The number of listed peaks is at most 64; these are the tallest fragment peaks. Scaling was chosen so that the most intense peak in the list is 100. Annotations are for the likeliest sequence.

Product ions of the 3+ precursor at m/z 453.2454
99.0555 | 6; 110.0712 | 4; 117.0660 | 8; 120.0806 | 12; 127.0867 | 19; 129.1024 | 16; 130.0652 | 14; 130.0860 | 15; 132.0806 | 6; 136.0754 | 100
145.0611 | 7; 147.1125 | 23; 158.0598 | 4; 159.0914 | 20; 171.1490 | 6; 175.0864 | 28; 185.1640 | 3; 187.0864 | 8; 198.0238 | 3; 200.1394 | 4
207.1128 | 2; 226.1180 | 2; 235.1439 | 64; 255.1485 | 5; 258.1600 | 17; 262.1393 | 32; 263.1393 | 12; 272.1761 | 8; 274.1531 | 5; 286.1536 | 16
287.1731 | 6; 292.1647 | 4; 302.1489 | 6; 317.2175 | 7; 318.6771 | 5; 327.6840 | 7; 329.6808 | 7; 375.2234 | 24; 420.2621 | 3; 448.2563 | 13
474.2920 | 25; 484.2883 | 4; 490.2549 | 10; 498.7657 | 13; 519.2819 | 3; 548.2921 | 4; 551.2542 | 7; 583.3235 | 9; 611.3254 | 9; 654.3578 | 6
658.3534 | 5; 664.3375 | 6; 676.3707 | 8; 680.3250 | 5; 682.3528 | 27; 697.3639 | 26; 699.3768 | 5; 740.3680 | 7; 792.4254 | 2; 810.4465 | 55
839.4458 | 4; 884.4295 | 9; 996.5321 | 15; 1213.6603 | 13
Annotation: 110.0712 Imm-H, 129.1024 y1-H2O, 130.0860 y1-NH3, 136.0754 Imm-Y, 147.1125 y1, 159.0914 Imm-W, 235.1439 a2, 258.1600 internal VW-CO, 263.1393 b2, 286.1536 internal VW, 292.1647 y5++, 317.2175 y3, 490.2549 y8-NH3++, 498.7657 y8++, 548.2921 b4, 583.3235 y5, 680.3250 y6-NH3, 697.3639 y6, 792.4254 y7-H2O, 810.4465 y7, 996.5321 y8
Candidate: YVVWLNEHGIK
P(correct): 0.99
Not ruled out: none in contention
PTMs: none
Monoisotopic mass: 1356.7190 Da
Source protein: Vps41 beta-propeller domain-containing protein (SMACR_07507, A0A8S8ZB61)
Species: Sordaria macrospora
Residues whose order the peaks leave open: Y1-V2, E7-H8, G9-I10

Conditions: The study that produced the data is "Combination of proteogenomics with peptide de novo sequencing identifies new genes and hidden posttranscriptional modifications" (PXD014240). Sample origin: Sordaria macrospora. Recorded for this sample: strain: R19027 (wild type); genotype: wild type; genome: PRJNA391581; material: mycelium; time: 7 days; medium: BMM liquid medium; method: trypsin digestion, pH 8. Peptides were produced with trypsin as the protease.